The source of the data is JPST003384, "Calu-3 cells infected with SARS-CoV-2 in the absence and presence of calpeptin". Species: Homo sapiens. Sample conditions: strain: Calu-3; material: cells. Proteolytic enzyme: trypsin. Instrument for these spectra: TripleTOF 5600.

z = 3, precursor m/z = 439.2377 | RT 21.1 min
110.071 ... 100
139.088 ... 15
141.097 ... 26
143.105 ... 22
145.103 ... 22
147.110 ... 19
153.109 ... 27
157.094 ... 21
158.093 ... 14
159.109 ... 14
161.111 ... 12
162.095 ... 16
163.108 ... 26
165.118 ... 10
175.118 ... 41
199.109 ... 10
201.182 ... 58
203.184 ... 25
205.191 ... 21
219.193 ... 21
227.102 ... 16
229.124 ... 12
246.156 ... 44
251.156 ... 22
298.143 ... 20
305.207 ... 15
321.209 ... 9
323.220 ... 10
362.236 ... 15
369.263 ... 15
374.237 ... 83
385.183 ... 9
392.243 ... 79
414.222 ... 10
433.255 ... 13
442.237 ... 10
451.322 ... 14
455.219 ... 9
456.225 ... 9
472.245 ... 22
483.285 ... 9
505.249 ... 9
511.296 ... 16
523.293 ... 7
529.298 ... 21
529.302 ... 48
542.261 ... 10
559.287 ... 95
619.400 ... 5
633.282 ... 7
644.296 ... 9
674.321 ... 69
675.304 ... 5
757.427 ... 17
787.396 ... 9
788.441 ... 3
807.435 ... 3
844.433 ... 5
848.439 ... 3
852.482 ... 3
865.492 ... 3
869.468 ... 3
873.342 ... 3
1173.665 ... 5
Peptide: (+304.21)-SHLDSPEAR - 0.99
Monoisotopic mass: 1314.6835 Da
Explained intensity: 46%
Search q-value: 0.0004
Organism: Homo sapiens
Residues whose order the peaks leave open: P6-E7
Labelled peaks:
110.071 ... 100 [Imm-H]
139.088 ... 15 [?]
141.097 ... 26 [?]
143.105 ... 22 [?]
145.103 ... 22 [?]
147.110 ... 19 [?]
153.109 ... 27 [?]
157.094 ... 21 [?]
158.093 ... 14 [y1-NH3]
159.109 ... 14 [?]
161.111 ... 12 [?]
162.095 ... 16 [?]
163.108 ... 26 [?]
165.118 ... 10 [?]
175.118 ... 41 [y1]
199.109 ... 10 [internal PE-CO]
201.182 ... 58 [?]
203.184 ... 25 [?]
205.191 ... 21 [?]
219.193 ... 21 [?]
227.102 ... 16 [internal PE]
229.124 ... 12 [?]
246.156 ... 44 [y2]
251.156 ... 22 [?]
298.143 ... 20 [?]
305.207 ... 15 [?]
321.209 ... 9 [?]
323.220 ... 10 [?]
362.236 ... 15 [?]
369.263 ... 15 [?]
374.237 ... 83 [?]
385.183 ... 9 [?]
392.243 ... 79 [b1]
414.222 ... 10 [?]
433.255 ... 13 [?]
442.237 ... 10 [?]
451.322 ... 14 [?]
455.219 ... 9 [y4-NH3]
456.225 ... 9 [?]
472.245 ... 22 [y4]
483.285 ... 9 [?]
505.249 ... 9 [?]
511.296 ... 16 [b2-H2O]
523.293 ... 7 [?]
529.298 ... 21 [?]
529.302 ... 48 [b2]
542.261 ... 10 [y5-NH3]
559.287 ... 95 [y5]
619.400 ... 5 [?]
633.282 ... 7 [?]
644.296 ... 9 [?]
674.321 ... 69 [y6]
675.304 ... 5 [?]
757.427 ... 17 [b4]
787.396 ... 9 [y7]
788.441 ... 3 [?]
807.435 ... 3 [?]
844.433 ... 5 [b5]
848.439 ... 3 [?]
852.482 ... 3 [?]
865.492 ... 3 [?]
869.468 ... 3 [?]
873.342 ... 3 [?]
1173.665 ... 5 [?]